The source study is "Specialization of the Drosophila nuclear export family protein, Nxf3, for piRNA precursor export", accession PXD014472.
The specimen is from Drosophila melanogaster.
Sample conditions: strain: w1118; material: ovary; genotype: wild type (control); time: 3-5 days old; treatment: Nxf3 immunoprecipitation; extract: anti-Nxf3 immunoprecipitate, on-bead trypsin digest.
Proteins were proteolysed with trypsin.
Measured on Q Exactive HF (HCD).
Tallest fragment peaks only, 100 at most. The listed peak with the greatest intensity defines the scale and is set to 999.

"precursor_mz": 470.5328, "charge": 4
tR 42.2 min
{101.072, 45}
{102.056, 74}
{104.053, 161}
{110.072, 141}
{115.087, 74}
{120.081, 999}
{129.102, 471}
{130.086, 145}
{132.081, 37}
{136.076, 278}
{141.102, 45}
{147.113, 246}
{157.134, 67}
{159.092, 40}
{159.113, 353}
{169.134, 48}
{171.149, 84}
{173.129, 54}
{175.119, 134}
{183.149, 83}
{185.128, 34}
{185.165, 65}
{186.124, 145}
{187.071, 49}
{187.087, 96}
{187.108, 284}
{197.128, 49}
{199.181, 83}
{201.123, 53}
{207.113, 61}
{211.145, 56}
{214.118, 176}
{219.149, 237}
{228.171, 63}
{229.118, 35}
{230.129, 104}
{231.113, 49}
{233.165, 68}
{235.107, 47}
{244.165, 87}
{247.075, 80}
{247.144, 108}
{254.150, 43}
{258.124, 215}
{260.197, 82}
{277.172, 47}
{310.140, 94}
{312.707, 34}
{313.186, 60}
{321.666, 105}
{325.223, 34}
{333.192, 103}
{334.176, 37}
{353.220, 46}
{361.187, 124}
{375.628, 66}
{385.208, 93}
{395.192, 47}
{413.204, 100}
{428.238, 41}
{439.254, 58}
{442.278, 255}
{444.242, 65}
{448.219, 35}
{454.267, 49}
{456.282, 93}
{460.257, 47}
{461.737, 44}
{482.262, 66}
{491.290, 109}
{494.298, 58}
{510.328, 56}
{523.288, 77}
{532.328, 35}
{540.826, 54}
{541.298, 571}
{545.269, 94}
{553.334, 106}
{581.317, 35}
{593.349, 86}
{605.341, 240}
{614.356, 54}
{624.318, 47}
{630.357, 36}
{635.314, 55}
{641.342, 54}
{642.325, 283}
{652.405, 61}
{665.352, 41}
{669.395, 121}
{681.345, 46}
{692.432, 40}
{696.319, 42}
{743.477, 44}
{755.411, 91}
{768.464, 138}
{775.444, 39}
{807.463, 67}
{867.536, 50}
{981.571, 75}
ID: VKVEPVFVNVVKPPAEK
Confidence in the match: 99%
PTMs: none
Mass error: +2.2 ppm
Explained intensity: 39%
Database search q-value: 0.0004
Annotation:
- 147.11: y1
- 444.24: y4
- 541.30: y5
- 669.40: y6
- 768.46: y7
- 867.54: y8
- 981.57: y9
- 491.29: y9^2
- 540.83: y10^2
- 614.36: y11^2
- 228.17: b2
- 456.28: b4
- 553.33: b5
- 277.17: b5^2
- 652.41: b6
- 129.10: y1-H2O
- 130.09: y1-NH3
- 523.29: y5-H2O
- 211.15: b2-NH3
- 439.25: b4-NH3
- 313.19: VNV internal
- 325.22: VKP internal
- 361.19: FVN internal
- 395.19: PPAE internal
- 454.27: KVEP internal
- 460.26: VFVN internal
- 102.06: imm. E
- 120.08: imm. F